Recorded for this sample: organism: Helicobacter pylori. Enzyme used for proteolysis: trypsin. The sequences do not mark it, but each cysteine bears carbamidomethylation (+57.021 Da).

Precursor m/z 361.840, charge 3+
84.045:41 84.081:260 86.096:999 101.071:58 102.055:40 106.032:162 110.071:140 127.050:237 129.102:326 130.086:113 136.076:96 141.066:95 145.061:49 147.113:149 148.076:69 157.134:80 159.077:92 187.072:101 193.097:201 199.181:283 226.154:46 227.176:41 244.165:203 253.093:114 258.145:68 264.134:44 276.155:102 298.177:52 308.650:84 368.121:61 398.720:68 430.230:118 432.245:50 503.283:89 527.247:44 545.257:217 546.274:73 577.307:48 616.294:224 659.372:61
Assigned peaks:
147.113,y1
244.165,y2
659.372,y6
398.720,y7^2
129.102,y1-18
130.086,y1-17
226.154,y2-18
145.061,a2
368.121,DDH internal
84.081,immonium K-17
86.096,immonium L/I
110.071,immonium H
Peptide: GDDHLSNTPK
ID confidence: 80%
Could also be: GEDHVSNTPK [5%]
Another sequence also explains some of the peaks.
Precursor neutral mass: 1082.498 Da